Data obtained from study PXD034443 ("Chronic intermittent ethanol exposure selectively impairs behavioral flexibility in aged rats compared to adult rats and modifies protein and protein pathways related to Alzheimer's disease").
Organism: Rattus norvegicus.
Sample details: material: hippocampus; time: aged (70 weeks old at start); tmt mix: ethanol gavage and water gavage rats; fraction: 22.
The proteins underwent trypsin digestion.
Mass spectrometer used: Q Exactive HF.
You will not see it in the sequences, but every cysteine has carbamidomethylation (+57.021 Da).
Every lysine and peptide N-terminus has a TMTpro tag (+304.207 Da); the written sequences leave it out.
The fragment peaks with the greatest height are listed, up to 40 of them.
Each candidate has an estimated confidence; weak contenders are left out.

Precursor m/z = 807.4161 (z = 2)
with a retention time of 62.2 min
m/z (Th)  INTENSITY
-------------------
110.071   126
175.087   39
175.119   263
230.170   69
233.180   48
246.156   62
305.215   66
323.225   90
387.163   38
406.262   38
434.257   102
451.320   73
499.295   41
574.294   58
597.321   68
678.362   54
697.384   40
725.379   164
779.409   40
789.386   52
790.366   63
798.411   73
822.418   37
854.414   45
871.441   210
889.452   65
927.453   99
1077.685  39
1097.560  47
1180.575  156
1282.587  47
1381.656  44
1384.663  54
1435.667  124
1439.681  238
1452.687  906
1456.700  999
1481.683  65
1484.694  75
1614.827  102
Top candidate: EYQW[Oxidation]IGLNDR [fairly confident, 90%]
PTMs: oxidation on W4 | Theoretical neutral mass: 1612.8170 Da | Matched intensity: 30% | Measured neutral mass: 1612.818 Da | Order not shown by the fragments: L7-D9
Annotated peaks:
- y1, 175.119
- y7-H2O, 871.441
- b3, 725.379
- y9, 1180.575
- b1, 434.257
- b4, 927.453
- p-H2O++, 798.411
- b2, 597.321
- whole tag, 305.215
- y7, 889.452
- y5, 574.294
- b6, 1097.560
- a3, 697.384
- a1, 406.262
- y3-NH3, 387.163